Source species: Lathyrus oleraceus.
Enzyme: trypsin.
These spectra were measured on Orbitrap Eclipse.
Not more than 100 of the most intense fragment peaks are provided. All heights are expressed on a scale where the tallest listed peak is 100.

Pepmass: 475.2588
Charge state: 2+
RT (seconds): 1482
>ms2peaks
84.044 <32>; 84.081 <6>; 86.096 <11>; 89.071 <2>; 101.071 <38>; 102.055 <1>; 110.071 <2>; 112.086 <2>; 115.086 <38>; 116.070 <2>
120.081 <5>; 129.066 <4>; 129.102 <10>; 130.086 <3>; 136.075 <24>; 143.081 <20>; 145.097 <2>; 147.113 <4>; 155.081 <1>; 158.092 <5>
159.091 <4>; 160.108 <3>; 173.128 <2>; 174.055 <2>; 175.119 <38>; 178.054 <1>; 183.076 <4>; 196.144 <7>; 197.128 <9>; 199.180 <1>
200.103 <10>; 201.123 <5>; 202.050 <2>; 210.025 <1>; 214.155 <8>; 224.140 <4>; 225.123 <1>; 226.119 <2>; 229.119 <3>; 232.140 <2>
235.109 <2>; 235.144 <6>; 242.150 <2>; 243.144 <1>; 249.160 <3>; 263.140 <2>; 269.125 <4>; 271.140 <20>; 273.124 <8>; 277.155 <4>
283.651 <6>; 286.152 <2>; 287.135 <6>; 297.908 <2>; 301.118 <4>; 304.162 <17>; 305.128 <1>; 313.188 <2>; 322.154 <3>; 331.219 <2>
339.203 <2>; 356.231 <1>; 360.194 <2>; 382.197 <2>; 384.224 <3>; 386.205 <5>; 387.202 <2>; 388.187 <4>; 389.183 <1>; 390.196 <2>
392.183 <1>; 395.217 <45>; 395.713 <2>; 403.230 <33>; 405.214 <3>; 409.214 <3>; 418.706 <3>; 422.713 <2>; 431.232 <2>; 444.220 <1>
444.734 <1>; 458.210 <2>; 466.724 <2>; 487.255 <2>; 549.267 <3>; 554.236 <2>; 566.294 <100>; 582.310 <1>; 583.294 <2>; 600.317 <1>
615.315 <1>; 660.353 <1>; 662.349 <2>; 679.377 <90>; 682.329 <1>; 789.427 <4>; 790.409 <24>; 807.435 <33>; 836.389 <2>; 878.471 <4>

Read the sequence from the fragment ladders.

Precursor record: m/z 475.2588 | charge 2+ | neutral mass 948.503 Da.

y-ion series, C-terminus onward, starting at 19.018 (water plus a proton):
y1 175.119: +156.101 = R
y2 304.162: +129.043 = E
y3 403.230: +99.068 = V
y4 566.294: +163.064 = Y
y5 679.377: +113.083 = L/I
y6 807.435: +128.058 = Q
y7 878.471: +71.036 = A
Whole peptide (MH+) minus the last y ion: 71.04 = A

Reading from the N-terminal end, the b series starts at a proton (1.007):
b2 143.081: +142.074 = possibly A + A
b3 271.140: +128.059 = Q
b4 384.224: +113.084 = L/I

Match = AAQLYVER, mass (calc.) = 948.503 Da. The steps do not tell L from I, so the letters chosen there are not shown by the ladders.

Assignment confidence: firm, 99%
Explained peaks:
84.044  E-H2O immonium
86.096  L/I immonium
101.071  Q immonium
102.055  E immonium
112.086  R-NH3 immonium
115.086  a2
136.075  Y immonium
143.081  b2
158.092  y1-NH3
175.119  y1
200.103  int AQ
201.123  int VE-CO
214.155  int QL-CO
229.119  int VE
235.144  int YV-CO
242.150  int QL
243.144  a3
249.160  int LY-CO
263.140  int YV
271.140  b3
277.155  int LY
283.651  y4++
286.152  y2-H2O
287.135  y2-NH3
304.162  y2
313.188  int AQL
356.231  a4
384.224  b4
386.205  y3-NH3
392.183  int YVE
395.217  y6-H2O++
395.713  y6-NH3++
403.230  y3
405.214  int QLY
431.232  y7-NH3++
549.267  y4-NH3
566.294  y4
662.349  y5-NH3
679.377  y5
789.427  y6-H2O
790.409  y6-NH3
807.435  y6
878.471  y7